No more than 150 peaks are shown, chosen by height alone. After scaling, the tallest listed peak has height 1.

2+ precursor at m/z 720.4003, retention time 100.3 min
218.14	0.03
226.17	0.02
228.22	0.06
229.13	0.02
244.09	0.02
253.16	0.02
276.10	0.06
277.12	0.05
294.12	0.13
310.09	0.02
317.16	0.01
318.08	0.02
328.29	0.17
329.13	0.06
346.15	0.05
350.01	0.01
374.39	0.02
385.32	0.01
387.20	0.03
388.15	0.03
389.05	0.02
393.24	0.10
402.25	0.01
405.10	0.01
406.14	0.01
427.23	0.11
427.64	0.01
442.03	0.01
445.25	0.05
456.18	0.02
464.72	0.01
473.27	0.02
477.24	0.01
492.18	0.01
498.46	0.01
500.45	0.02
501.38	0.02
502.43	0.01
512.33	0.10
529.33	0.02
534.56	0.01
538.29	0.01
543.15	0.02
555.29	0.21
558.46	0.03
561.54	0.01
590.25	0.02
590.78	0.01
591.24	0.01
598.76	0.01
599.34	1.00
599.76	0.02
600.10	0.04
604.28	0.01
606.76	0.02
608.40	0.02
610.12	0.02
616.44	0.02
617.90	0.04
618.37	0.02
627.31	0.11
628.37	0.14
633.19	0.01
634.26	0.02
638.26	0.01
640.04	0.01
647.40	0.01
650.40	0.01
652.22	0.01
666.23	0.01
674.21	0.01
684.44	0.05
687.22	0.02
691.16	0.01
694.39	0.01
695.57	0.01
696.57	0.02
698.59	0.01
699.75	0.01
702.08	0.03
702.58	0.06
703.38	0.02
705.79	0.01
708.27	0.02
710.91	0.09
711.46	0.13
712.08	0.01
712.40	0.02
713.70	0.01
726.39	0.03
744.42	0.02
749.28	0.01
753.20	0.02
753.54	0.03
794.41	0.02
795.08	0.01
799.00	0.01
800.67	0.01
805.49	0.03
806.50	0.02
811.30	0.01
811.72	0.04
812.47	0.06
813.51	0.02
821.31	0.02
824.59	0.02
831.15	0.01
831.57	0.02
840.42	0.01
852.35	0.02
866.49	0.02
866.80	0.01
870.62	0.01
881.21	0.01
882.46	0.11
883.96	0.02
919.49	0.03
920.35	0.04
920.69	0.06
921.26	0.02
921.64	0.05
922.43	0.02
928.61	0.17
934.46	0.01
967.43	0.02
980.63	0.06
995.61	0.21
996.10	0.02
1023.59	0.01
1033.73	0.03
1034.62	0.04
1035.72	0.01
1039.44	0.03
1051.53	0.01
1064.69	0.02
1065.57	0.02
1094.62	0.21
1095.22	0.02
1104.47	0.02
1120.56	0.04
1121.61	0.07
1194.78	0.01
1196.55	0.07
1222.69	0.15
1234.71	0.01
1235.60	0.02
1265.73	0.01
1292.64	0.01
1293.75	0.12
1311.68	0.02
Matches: {"(fo)-VDLRPSWLVQAK": "85%"}
Formula: C66H106N18O18
Calculated mass: 1438.7932 Da
Explained intensity: 43%
Protein match: Uncharacterized protein (AB1Y20_008974, A0AB34K2I1)
Residues: 135-146
Taxon: Prymnesium parvum
Peak annotations: 599.34 y10++, 1094.62 b9+, 995.61 b8+, 328.29 y3-H2O+ or a3+, 928.61 y8+, 1222.69 b10+, 711.46 parent-H2O++, 1293.75 b11+, 882.46 b7+, 427.23 y4-H2O+, 512.33 b4+, 445.25 y4+, 346.15 y3+, 218.14 y2+, 558.46 y5+, 744.42 y6+

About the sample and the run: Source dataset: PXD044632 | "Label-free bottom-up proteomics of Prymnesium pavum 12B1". Derived from Prymnesium parvum. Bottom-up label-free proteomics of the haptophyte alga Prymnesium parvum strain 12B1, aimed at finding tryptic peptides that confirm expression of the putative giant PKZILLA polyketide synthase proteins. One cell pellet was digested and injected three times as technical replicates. Lyophilized cells lysed in urea/SDS buffer, sonicated, reduced (DTT), alkylated (IAA), trypsin digested; nanoLC C18 (150 mm) 183-min gradient, Orbitrap Fusion positive mode, data-dependent HCD with ion-trap MS2. The sample: strain: 12B1; material: lyophilized cell pellet; extract: tryptic peptides (urea/SDS lysate). Proteins were proteolysed with trypsin. Instrument = Orbitrap Fusion; fragmentation = CID. Fragments were measured at unit resolution, so match them within 0.5 m/z.